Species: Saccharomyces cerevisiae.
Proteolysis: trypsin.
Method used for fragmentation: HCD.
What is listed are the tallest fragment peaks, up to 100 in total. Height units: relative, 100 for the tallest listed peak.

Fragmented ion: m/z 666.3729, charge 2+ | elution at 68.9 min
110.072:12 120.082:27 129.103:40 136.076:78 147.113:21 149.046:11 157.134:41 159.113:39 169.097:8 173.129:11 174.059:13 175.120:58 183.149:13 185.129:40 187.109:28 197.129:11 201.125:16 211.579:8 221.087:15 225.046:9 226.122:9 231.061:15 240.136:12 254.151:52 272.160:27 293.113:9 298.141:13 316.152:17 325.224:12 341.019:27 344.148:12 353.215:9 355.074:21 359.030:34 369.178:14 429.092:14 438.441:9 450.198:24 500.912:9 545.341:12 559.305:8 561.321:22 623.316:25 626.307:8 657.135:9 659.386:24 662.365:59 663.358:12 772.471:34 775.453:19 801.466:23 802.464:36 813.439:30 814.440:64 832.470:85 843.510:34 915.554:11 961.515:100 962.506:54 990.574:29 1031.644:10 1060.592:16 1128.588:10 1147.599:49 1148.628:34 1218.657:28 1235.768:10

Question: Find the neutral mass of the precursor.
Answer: 1330.731 Da, which is the difference m/z − 1.00728 multiplied by 2.

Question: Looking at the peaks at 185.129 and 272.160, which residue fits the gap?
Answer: Here the gap is 87.031, a match for serine (S) with its residue mass of 87.032.

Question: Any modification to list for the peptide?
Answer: None to report.

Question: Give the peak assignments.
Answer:
  961.515 y8
  832.470 y7
  662.365 y5
  175.120 y1
  254.151 b3-H2O
  1147.599 y10
  157.134 a2
  185.129 b2
  1218.657 y11
  272.160 b3
  561.321 y4
  775.453 y6
  316.152 internal SVE
  1060.592 y9
  298.141 internal SVE-H2O
  353.215 b4-H2O

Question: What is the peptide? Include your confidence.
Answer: {"IASVEGITSLWR": 0.99}